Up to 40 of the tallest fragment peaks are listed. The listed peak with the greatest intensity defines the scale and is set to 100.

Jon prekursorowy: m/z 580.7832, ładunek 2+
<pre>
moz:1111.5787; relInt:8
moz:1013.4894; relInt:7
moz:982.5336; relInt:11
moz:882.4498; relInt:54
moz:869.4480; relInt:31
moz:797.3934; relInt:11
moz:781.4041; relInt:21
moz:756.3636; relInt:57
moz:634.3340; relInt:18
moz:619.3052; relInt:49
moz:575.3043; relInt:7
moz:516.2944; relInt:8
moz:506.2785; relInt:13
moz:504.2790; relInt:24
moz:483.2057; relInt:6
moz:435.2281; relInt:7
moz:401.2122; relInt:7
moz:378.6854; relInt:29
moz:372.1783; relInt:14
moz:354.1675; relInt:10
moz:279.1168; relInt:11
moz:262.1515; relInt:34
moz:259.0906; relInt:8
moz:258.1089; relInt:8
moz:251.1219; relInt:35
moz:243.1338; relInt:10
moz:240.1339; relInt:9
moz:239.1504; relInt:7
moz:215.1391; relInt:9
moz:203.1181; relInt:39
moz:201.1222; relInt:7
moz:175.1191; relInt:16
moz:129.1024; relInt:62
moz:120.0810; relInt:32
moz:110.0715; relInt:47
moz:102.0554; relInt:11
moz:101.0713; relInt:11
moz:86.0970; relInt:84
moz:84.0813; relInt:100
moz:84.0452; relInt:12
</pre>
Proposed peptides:
  FMTFQMSLR | 0.99
Modified residues: none
Error: +0.0 ppm
Matched intensity: 33%
Cleavages seen: 6 of 8
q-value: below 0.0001
Protein's organism: Homo sapiens
Measured neutral mass: 1159.552 Da
Order not fixed by the main ion series: M6-L8
Annotation: immonium Q-NH3 at 84.0452, immonium L/I at 86.0970, immonium Q at 101.0713, immonium F at 120.0810, y(1) at 175.1191, a(2) at 251.1219, b(2) at 279.1168, y(4) at 506.2785, y(5) at 634.3340, y(6) at 781.4041, y(7) at 882.4498, y(8) at 1013.4894

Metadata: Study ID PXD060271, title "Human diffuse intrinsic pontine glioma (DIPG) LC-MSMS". The biological material was derived from Homo sapiens. Digested with trypsin. Setup: Q Exactive HF, HCD.